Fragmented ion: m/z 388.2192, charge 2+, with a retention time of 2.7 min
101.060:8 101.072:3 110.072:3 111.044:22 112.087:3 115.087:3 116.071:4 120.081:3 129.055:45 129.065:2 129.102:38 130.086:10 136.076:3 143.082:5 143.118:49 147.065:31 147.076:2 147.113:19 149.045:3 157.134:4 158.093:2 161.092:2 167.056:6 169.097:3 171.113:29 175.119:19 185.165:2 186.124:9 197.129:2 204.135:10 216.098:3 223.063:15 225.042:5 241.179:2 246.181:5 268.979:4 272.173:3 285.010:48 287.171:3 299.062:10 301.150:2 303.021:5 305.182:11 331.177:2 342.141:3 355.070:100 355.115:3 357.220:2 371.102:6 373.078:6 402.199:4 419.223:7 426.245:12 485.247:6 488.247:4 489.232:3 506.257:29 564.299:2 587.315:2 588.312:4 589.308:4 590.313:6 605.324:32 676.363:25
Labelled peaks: 147.113 is y1, 204.135 is y2, 305.182 is y3, 419.223 is y4, 506.257 is y5, 605.324 is y6, 676.363 is y7, 171.113 is b2, 129.102 is y1-H2O, 130.086 is y1-NH3, 186.124 is y2-H2O, 287.171 is y3-H2O, 402.199 is y4-NH3, 488.247 is y5-H2O, 489.232 is y5-NH3, 587.315 is y6-H2O, 143.118 is a2, 301.150 is internal-VSN
Leading candidate: VAVSNTGK [confident]
PTMs: none
Formula: C32H58N10O12
Calculated mass: 774.4236 Da
Mass error: +0.4 ppm
Explained intensity: 39%
Bond coverage: 7 of 7
Observed mass: 774.424 Da
Order not shown by the fragments: none

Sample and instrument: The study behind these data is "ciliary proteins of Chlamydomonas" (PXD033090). Source species: Chlamydomonas reinhardtii. The sample: strain: 21gr (CC-1690, mt+); genotype: wild type; material: cilia. The peptides come from proteins digested with trypsin. Instrument = Q Exactive HF; fragmentation = HCD.